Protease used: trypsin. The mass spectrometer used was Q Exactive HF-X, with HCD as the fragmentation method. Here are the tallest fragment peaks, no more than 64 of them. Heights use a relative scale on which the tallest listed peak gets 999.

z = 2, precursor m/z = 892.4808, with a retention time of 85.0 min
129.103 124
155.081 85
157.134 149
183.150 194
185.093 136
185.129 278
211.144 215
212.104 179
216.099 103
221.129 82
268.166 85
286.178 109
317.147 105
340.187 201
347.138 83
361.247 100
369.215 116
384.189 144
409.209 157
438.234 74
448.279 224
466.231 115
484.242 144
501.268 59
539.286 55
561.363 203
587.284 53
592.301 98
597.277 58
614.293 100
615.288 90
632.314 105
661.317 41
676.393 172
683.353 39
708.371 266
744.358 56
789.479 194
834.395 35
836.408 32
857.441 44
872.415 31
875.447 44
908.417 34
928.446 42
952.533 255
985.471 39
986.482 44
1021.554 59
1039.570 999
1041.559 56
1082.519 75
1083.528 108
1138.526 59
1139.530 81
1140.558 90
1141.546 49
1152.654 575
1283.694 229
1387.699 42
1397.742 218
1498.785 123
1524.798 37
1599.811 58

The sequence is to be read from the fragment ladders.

Precursor at m/z 892.4808 and 2+, hence neutral mass 1782.947 Da.

Reading the y ions from the C-terminus, with water plus a proton (19.018) as the start:
y(n) 361.247: +342.229 = unidentified residues
y(n) 448.279: +87.032 = S
y(n) 561.363: +113.084 = L/I
y(n) 676.393: +115.030 = D
y(n) 789.479: +113.086 = L/I
y(n) 952.533: +163.054 = Y
y(n) 1039.570: +87.037 = S
y(n) 1152.654: +113.084 = L/I
y(n) 1283.694: +131.040 = M
y(n) 1397.742: +114.048 = N
y(n) 1498.785: +101.043 = T
Remainder from the last y ion to MH+: 285.17 = unidentified residues

b ions read from the N-terminal end; the starting point is a proton (1.007):
b2 185.129: +184.122 = perhaps A + L/I (order unknown)
b3 286.178: +101.049 = T
b5 501.268: +215.090 = perhaps N + T, or Q + S (order unknown)
b6 632.314: +131.046 = M

The steps fix <184.122>TTNMLSYLDLS<342.229>, where a mass stands for residues that they leave open. L is written for L/I.

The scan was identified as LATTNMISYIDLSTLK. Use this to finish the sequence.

184.122 = LA (calculated 184.121)
342.229 = TLK (calculated 342.227)
The whole peptide comes to 1782.944 Da, against 1782.947 measured.

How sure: confident
Fragment annotation: 129.103 -> y1-H2O; 157.134 -> a2; 185.129 -> b2; 216.099 -> int TN; 268.166 -> b3-H2O; 286.178 -> b3; 317.147 -> int TTN; 347.138 -> int TNM; 361.247 -> y3; 369.215 -> b4-H2O; 448.279 -> y4; 484.242 -> b5-NH3; 501.268 -> b5; 561.363 -> y5; 614.293 -> b6-H2O; 615.288 -> b6-NH3; 632.314 -> b6; 676.393 -> y6; 789.479 -> y7; 952.533 -> y8; 1021.554 -> y9-H2O; 1039.570 -> y9; 1152.654 -> y10; 1283.694 -> y11; 1397.742 -> y12; 1498.785 -> y13